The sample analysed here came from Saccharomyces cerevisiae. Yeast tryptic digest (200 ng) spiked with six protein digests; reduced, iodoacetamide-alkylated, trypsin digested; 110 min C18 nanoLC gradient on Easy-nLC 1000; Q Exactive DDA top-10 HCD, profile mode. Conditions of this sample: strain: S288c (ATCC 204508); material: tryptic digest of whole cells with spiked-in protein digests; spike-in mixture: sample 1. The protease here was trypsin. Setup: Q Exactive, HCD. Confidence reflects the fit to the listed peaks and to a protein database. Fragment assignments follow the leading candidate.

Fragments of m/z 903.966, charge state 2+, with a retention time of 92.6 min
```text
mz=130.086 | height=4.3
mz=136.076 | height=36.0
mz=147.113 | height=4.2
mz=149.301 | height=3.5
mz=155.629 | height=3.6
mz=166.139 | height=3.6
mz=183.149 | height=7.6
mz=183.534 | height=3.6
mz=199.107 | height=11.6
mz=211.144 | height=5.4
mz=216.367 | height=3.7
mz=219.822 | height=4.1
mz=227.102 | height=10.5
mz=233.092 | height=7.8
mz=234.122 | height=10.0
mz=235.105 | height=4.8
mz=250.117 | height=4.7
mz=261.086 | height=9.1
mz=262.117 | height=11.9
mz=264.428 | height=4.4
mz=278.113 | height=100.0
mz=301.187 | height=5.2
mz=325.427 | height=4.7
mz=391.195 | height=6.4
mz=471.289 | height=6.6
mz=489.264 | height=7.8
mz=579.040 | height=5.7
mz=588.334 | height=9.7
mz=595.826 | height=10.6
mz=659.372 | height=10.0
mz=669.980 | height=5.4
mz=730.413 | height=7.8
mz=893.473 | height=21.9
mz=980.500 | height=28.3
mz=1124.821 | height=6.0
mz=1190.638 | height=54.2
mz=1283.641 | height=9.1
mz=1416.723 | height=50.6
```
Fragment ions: [(147.113, "y1"), (489.264, "y5"), (588.334, "y6"), (659.372, "y7"), (730.413, "y8"), (893.473, "y9"), (980.500, "y10"), (1190.638, "y12"), (595.826, "y12(2+)"), (1416.723, "y14"), (278.113, "b2"), (391.195, "b3"), (130.086, "y1-NH3"), (261.086, "b2-NH3"), (250.117, "a2"), (183.149, "int. LP-CO"), (199.107, "int. PE-CO"), (211.144, "int. LP"), (227.102, "int. PE"), (235.105, "int. YA"), (136.076, "immonium Y")]
Match: YNLPEPLSYAAVGGLDK
Probability: 99%
Runners-up: none
Molecular formula: C83H127N19O26; Calculated monoisotopic mass: 1805.9200 Da; Share of listed intensity explained: 80%; From protein: ATPase family gene 2 protein (AFG2, P32794); Protein positions: 236-252; Taxon: Saccharomyces cerevisiae; Measured neutral mass: 1805.917 Da; Order not fixed by the main ion series: Y1-N2, P4-E5, P6-L7, G13-D16